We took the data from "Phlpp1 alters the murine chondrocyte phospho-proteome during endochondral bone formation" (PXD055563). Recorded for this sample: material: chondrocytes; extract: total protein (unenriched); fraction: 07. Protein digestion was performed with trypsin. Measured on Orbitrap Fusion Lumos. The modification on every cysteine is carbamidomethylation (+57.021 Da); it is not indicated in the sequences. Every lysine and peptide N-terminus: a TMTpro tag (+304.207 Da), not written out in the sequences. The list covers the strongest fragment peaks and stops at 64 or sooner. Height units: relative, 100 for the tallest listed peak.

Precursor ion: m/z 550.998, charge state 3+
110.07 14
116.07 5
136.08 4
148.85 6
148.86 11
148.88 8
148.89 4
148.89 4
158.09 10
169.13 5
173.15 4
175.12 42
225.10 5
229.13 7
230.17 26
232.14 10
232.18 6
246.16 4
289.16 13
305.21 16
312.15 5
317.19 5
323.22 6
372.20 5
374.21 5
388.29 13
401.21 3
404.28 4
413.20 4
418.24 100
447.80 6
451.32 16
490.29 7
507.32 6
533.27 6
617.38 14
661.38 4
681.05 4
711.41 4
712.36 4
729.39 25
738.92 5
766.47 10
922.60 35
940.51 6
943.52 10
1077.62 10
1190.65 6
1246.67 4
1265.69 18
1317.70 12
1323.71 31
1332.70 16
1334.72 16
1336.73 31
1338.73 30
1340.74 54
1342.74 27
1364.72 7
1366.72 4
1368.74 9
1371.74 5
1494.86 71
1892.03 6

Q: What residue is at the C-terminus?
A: It is arginine (R).

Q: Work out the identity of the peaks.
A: 158.09 y1-NH3, 175.12 y1, 229.13 y2-NH3, 246.16 y2, 305.21 cleaved tag, 312.15 int PVD, 317.19 y3, 401.21 y4-NH3, 413.20 int PVDT, 418.24 y4, 490.29 b3, 533.27 y5, 617.38 b7++, 712.36 y7-NH3, 729.39 y7, 922.60 b4

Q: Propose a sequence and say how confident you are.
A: GGAKPVDTAAR
How sure: near certain, 99%
Close rivals: none close

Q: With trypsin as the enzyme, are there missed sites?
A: There are none.

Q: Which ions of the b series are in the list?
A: b3, b4 and b7.